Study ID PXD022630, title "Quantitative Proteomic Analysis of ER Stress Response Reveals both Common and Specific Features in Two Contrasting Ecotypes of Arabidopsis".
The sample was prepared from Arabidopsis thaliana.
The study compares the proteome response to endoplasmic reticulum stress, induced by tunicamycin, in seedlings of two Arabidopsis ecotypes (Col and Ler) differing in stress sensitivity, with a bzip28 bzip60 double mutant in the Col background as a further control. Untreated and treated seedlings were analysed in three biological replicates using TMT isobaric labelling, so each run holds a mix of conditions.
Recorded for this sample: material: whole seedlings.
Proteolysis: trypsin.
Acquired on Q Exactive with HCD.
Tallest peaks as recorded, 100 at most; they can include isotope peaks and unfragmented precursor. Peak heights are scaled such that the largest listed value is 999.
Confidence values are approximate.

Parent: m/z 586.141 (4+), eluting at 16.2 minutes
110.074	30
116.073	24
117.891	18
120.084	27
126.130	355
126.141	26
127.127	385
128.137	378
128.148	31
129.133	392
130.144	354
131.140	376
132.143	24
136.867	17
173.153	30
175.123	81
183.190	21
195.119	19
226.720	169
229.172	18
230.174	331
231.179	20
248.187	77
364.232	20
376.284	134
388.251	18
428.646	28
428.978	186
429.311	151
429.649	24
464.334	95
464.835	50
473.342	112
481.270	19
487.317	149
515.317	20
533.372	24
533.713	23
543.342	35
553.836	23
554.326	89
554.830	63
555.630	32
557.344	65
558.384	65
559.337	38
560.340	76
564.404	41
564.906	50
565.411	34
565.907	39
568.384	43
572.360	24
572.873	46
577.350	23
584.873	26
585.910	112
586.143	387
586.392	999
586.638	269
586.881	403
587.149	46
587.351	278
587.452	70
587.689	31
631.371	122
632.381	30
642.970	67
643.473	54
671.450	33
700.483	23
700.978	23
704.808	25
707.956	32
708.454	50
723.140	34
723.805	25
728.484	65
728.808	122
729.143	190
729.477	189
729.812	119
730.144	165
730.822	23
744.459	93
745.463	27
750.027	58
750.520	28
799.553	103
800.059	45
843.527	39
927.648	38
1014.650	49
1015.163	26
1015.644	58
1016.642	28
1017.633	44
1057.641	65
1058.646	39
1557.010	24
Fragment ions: 376.284: y(1)+ | 473.342: y(2)+ | 927.648: y(4)+ | 464.334: y(4)++ | 642.970: y(5)++ | 428.978: y(5)+++ | 700.483: y(6)++ | 750.027: y(7)++ | 799.553: y(8)++ | 533.372: y(8)+++ | 560.340: b(3)+ | 631.371: b(4)+ | 744.459: b(5)+ | 843.527: b(6)+ | 1057.641: b(8)+ | 707.956: b(9)++ | 586.143: precursor++++ | 671.450: internal VVDK(tmt) | 230.174: intact tag | 126.130: tag reporter | 127.127: tag reporter | 128.137: tag reporter | 129.133: tag reporter | 130.144: tag reporter | 131.140: tag reporter | 132.143: tag reporter M+1 | 231.179: intact tag M+1 | 429.311: y(5)+++ M+1 | 429.649: y(5)+++ M+2 | 464.835: y(4)++ M+1 | 533.713: y(8)+++ M+1 | 586.392: precursor++++ M+1 | 586.638: precursor++++ M+2 | 586.881: precursor++++ M+3 | 632.381: b(4)+ M+1 | 643.473: y(5)++ M+1 | 700.978: y(6)++ M+1 | 708.454: b(9)++ M+1 | 745.463: b(5)+ M+1 | 750.520: y(7)++ M+1 | 800.059: y(8)++ M+1 | 1058.646: b(8)+ M+1
Proposed peptide: (tmt)-TTQAIVVDK(tmt)PK(tmt)PK(tmt)
P(correct): 99%
Elemental formula: C96[13C]16H193N21[15N]4O27; Share of listed intensity explained: 66%; Backbone bonds with an ion: 9 of 12; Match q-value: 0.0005; Measured neutral mass: 2340.535 Da; Order not fixed by the main ion series: T1-Q3, P10-K11